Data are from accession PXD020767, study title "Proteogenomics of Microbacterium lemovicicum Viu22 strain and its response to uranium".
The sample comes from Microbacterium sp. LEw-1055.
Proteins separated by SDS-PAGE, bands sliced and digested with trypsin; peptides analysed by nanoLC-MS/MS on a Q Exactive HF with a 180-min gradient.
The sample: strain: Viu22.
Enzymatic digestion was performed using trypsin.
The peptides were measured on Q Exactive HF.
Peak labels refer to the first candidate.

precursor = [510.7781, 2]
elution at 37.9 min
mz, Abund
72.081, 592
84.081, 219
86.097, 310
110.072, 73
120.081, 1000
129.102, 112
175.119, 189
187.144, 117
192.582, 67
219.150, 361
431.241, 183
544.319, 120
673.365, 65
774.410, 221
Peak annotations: 175.119 (y1 +R) | 431.241 (y4 +QAG) | 544.319 (y5 +L) | 673.365 (y6 +E) | 774.410 (y7 +T) | 219.150 (a2) | 72.081 (Imm-V) | 86.097 (Imm-L/I) | 120.081 (Imm-F)
Peptide candidates:
1. VFTELQAGR (50%)
2. VFTEIQAGR (50%)
I/L variants: identical fragment masses.
Neutral mass: 1019.542 Da